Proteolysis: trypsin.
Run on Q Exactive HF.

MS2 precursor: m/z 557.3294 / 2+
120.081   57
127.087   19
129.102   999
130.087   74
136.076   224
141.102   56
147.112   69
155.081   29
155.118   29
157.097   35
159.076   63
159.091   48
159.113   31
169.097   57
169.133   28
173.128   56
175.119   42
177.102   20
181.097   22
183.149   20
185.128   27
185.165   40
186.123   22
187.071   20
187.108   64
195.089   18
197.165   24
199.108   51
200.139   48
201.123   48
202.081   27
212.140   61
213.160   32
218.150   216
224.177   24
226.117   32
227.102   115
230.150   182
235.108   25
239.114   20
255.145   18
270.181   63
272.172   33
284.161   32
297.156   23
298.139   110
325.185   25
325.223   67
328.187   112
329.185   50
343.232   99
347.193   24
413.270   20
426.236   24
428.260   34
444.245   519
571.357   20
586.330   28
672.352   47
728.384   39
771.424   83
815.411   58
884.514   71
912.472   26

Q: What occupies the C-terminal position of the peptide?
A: Lysine (K)

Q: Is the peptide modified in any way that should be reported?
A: No, nothing to report.

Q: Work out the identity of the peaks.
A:
ion	m/z
y1-18	129.102
y1-17	130.087
y1	147.112
y2-18	200.139
y2-17	201.123
b2-18	212.140
y2	218.150
b2	230.150
internal-PEA	298.139
b3-18	325.223
internal-IVD	328.187
y3-18	329.185
b3	343.232
y3	347.193
y4-18	426.236
y4	444.245
y6	672.352
y7	771.424
y8	884.514

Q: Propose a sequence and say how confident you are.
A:
1) TKIVDIPEAK: high

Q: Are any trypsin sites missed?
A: 1 (after K2).

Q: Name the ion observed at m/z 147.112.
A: That's y1 at m/z 147.112, in other words the last residue (K), charge 1+.

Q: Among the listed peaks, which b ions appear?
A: b2 and b3.

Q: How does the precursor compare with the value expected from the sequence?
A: The calculated m/z is 557.3293, so the error is +0.1 ppm.